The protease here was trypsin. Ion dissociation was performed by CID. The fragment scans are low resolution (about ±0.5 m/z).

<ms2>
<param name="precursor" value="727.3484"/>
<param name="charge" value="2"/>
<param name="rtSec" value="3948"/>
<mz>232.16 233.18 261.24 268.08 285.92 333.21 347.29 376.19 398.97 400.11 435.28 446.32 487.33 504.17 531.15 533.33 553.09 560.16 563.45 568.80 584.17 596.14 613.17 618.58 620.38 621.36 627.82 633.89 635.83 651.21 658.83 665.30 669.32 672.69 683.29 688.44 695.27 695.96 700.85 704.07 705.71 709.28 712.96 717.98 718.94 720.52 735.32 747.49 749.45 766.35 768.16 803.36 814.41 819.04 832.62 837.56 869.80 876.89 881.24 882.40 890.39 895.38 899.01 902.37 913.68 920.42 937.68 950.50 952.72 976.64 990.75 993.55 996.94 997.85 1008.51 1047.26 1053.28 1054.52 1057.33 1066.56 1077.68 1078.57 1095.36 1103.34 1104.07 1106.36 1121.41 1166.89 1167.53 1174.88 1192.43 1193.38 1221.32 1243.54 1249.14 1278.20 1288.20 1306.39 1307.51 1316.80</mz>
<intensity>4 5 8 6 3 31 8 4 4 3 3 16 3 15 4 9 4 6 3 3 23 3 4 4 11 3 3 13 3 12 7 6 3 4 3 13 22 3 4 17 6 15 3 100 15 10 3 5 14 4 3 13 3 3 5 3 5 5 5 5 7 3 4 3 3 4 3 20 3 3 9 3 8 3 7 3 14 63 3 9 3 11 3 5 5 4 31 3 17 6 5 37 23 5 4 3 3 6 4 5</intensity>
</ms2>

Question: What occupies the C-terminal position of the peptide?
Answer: Lysine, i.e. K.

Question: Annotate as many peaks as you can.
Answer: 233.18 (a2), 261.24 (b2), 333.21 (y3), 376.19 (b3), 446.32 (y4), 504.17 (b4), 651.21 (b5), 688.44 (y6), 717.98 (precursor-H2O(2+)), 766.35 (b6), 803.36 (y7), 895.38 (b7), 950.50 (y8), 1008.51 (b8), 1078.57 (y9), 1121.41 (b9), 1192.43 (b10), 1193.38 (y10)

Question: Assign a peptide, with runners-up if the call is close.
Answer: M(ox)LDQFDELIADK
Conf.: 99%